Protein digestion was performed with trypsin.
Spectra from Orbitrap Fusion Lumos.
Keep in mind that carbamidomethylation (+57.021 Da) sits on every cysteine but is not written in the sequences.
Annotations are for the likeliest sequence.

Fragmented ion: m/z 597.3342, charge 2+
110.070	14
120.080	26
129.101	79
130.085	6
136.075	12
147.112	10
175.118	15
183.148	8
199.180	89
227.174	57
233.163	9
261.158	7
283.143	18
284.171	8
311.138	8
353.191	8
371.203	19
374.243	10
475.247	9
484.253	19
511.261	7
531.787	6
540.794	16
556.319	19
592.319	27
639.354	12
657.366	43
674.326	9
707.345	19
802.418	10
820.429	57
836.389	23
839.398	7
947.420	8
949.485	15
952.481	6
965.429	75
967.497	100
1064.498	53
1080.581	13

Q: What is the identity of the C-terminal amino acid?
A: It is lysine (K).

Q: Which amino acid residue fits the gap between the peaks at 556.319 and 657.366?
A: The step is 101.047; threonine (T) has residue mass 101.048 and matches it.

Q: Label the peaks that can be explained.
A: y1 at 147.11, y2 at 284.17, y3 at 371.20, y5 at 556.32, y6 at 657.37, y7 at 820.43, y8 at 967.50, y8++ at 484.25, y9 at 1080.58, y9++ at 540.79, b2 at 227.17, b3 at 374.24, y1-H2O at 129.10, y1-NH3 at 130.09, y3-H2O at 353.19, y6-H2O at 639.35, y7-H2O at 802.42, y8-H2O at 949.49, y8-H2O++ at 475.25, y9-H2O++ at 531.79, a2 at 199.18, internal-LF-CO at 233.16, internal-LF at 261.16, internal-FY-CO at 283.14, internal-FY at 311.14, imm H at 110.07, imm F at 120.08, imm Y at 136.08

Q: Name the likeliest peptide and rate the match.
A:
- ILFYTGKSHK [99%]

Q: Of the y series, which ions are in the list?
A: y1, y2, y3, y5, y6, y7, y8 and y9.

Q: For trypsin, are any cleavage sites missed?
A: Missed after K7; count 1.